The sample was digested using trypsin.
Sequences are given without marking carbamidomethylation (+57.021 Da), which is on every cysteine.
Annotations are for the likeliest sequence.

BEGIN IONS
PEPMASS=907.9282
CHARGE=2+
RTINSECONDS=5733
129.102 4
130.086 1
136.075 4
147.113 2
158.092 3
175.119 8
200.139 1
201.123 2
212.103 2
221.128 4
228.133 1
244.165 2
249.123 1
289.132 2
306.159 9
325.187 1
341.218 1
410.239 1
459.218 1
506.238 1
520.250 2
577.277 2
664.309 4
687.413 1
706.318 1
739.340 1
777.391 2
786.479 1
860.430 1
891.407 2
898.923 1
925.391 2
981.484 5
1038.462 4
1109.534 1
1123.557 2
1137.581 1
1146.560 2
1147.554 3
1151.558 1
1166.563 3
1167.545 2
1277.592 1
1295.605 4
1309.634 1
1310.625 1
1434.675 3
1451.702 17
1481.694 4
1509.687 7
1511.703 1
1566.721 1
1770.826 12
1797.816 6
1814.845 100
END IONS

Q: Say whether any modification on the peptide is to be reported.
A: No, there is none to report.

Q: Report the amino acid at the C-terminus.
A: Arginine, written R.

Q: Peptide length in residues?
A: Peptide length = 16 residues.

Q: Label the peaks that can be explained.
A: 158.092 -> y(1)-NH3+; 175.119 -> y(1)+; 221.128 -> a(2)+; 249.123 -> b(2)+; 289.132 -> y(2)-NH3+; 306.159 -> y(2)+; 506.238 -> y(4)+; 520.250 -> b(4)+; 577.277 -> y(5)+; 664.309 -> y(6)+; 706.318 -> b(6)+; 777.391 -> y(7)+; 898.923 -> p-H2O++; 981.484 -> y(9)+; 1038.462 -> b(9)+; 1109.534 -> y(10)+; 1123.557 -> a(10)+; 1151.558 -> b(10)+; 1166.563 -> y(11)+; 1277.592 -> y(12)-H2O+; 1295.605 -> y(12)+; 1434.675 -> y(13)-NH3+; 1451.702 -> y(13)+; 1481.694 -> a(14)+; 1509.687 -> b(14)+; 1566.721 -> y(14)+; 1814.845 -> p+

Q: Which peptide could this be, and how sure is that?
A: TFDREGQGFISAAEMR
Reliability: 99%

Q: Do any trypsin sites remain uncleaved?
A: Yes; the enzyme missed 1, after R4.

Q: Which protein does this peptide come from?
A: Myosin light chain (Q9Y1U7), residues 94 to 109 (other genes whose proteins hold it: 1).